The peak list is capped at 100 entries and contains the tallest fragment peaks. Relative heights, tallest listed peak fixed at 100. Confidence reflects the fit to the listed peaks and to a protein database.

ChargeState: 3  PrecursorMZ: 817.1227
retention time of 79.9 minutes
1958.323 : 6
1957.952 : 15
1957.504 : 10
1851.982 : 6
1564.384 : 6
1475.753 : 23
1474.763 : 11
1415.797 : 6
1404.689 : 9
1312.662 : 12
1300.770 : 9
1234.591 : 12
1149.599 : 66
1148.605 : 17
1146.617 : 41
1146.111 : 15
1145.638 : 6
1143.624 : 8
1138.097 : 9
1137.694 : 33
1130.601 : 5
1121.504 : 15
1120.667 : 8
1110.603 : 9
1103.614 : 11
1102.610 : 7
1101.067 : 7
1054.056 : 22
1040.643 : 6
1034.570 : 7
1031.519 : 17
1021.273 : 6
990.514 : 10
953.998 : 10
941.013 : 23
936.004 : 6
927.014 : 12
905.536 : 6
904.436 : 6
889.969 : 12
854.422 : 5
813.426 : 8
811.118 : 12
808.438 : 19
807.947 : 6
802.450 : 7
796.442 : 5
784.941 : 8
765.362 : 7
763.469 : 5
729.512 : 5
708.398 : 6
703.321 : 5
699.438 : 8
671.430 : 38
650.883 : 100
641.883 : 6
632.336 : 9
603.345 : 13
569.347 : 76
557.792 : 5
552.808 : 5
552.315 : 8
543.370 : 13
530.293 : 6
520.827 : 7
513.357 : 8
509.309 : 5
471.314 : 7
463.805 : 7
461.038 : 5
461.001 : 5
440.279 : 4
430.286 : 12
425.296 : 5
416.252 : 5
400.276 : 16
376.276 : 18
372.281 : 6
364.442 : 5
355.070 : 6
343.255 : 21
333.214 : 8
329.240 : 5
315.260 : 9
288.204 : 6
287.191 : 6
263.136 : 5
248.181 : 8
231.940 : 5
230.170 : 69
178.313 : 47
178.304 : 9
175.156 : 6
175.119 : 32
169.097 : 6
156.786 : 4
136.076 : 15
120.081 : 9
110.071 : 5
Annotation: y1 +R = 175.119 | y5 = 569.347 | y6 2+ +K[TMT6plex] = 463.805 | y7 +N = 1040.643 | y7 2+ = 520.827 | y8 +P = 1137.694 | y9 +Y = 1300.770 | y9 2+ = 650.883 | y10 +D = 1415.797 | y10 2+ = 708.398 | y13 2+ +FSE = 889.969 | y14 2+ +Q = 953.998 | y16 2+ +SL = 1054.056 | b1 +[TMT6plex]-L = 343.255 | b2 +S = 430.286 | b3 +L = 543.370 | b4 +Q = 671.430 | b6 +FS = 905.536 | b7 +E = 1034.570 | b8 +D = 1149.599 | b9 +Y = 1312.662 | b12 2+ +PNK[TMT6plex] = 941.013 | y5-NH3 = 552.315 | y8-NH3 = 1120.667 | y9-H2O 2+ = 641.883 | a1 = 315.260 | parent-H2O 3+ = 811.118 | PNK[TMT6plex]PP internal = 763.469 | F immonium = 120.081 | Y immonium = 136.076 | intact tag = 230.170
What it could be:
1) [TMT6plex]-LSLQFSEDYPNK[TMT6plex]PPTVR - 0.99
Molecular formula: C106[13C]8H179N25[15N]2O32
Calculated monoisotopic mass: 2448.3419 Da
Precursor error: +1.8 ppm
Matched intensity: 51%
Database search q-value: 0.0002
Measured neutral mass: 2448.346 Da
Residues whose order the peaks leave open: F5-S6, P13-V16
Likely interfering peptide: [TMT6plex]-GILWC[Carbamidomethyl]GDVTVER [z=2] - b2 = 400.276 | b3 = 513.357 | y5 = 603.345 | b4 = 699.438 | b7 = 1031.519 | y9 = 1121.504 | y10 = 1234.591

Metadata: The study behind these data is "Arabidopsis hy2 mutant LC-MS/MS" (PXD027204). organism=Arabidopsis thaliana. The sample: strain: Col-4; material: seedlings; genotype: wild type; medium: half-strength Murashige and Skoog, 1% sucrose, agar; fraction: 5. The peptides come from proteins digested with trypsin. Data were collected with HCD fragmentation on Orbitrap Fusion Lumos.